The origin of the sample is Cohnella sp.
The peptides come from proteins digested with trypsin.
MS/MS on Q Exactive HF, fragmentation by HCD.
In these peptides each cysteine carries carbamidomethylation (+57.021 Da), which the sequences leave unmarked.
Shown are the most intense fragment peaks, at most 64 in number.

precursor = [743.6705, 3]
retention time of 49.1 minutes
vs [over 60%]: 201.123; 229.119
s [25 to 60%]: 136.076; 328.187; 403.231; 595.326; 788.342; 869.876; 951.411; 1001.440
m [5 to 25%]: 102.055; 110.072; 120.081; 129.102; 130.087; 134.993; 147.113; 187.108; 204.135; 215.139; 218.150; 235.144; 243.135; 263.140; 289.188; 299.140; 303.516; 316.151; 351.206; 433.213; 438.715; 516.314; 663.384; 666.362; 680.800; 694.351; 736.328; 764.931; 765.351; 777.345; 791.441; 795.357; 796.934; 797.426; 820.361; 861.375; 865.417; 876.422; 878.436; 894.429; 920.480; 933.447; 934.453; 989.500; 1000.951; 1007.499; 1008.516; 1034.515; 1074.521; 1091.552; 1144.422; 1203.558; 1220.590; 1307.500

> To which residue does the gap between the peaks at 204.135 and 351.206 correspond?
The spacing of 147.071 matches phenylalanine (F), whose residue mass is 147.068.

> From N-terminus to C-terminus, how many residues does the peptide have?
Residues: 18.

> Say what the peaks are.
147.113 [y1+ +K], 204.135 [y2+ +G], 351.206 [y3+ +F], 595.326 [y5+ +PF], 666.362 [y6+ +A], 934.453 [y8+ +HM], 680.800 [y11++ +CEH], 788.342 [y13++ +SQ], 869.876 [y14++ +Y], 951.411 [y15++ +Y], 1000.951 [y16++ +V], 229.119 [b2+ +DI], 328.187 [b3+ +V], 129.102 [y1-H2O+], 130.087 [y1-NH3+], 187.108 [y2-NH3+], 736.328 [y12-NH3++], 861.375 [y14-NH3++], 201.123 [a2+], 235.144 [internal VY-CO], 263.140 [internal VY], 102.055 [Imm-E], 110.072 [Imm-H], 120.081 [Imm-F], 136.076 [Imm-Y]

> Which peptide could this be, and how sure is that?
DIVYYSQCEHHMAPFFGK
Confidence: confident

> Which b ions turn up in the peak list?
b2 and b3.